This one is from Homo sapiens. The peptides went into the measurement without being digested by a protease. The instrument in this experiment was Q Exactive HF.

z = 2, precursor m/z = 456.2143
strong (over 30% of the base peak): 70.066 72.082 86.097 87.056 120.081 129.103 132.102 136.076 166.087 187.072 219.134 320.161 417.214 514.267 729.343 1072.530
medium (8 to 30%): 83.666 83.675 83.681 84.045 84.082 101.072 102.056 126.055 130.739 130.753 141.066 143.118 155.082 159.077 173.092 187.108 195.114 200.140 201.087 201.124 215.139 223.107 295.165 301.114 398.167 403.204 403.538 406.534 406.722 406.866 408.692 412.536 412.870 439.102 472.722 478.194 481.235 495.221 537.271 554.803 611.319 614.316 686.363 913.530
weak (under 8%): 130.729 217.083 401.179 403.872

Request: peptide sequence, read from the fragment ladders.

For the precursor at m/z 456.2143 in charge state 2+, the neutral mass is 910.414 Da.

With water plus a proton (19.018) as the starting point, the y ladder from the C-terminus reads:
y1 166.087: +147.069 = F
y2 223.107: +57.020 = G
y3 320.161: +97.054 = P
y4 417.214: +97.053 = P
y5 514.267: +97.053 = P
y6 611.319: +97.052 = P
Remaining mass between the last y ion and MH+: 300.10 = a gap consistent with H + Y, or N + W

With a proton (1.007) as the starting point, the b ladder from the N-terminus reads:
b 187.072: +186.065 = a gap consistent with W, or A + D, or E + G
b 301.114: +114.042 = N
b 398.167: +97.053 = P
b 495.221: +97.054 = P

The steps fix [gap 186.065]NPPPPGF, where a mass stands for residues that they leave open.

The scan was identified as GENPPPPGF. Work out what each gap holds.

186.065 = GE (calculated 186.064)
The whole peptide comes to 910.418 Da, against 910.414 measured.

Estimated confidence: 0.90
Fragment ions: y1 (166.087), y2 (223.107), y3 (320.161), y4 (417.214), y5 (514.267), y6 (611.319), b2 (187.072), b3 (301.114), b4 (398.167), b5 (495.221), b5-NH3 (478.194), a2 (159.077), imm(P) (70.066), imm(E-H2O) (84.045), imm(N) (87.056), imm(E) (102.056), imm(F) (120.081)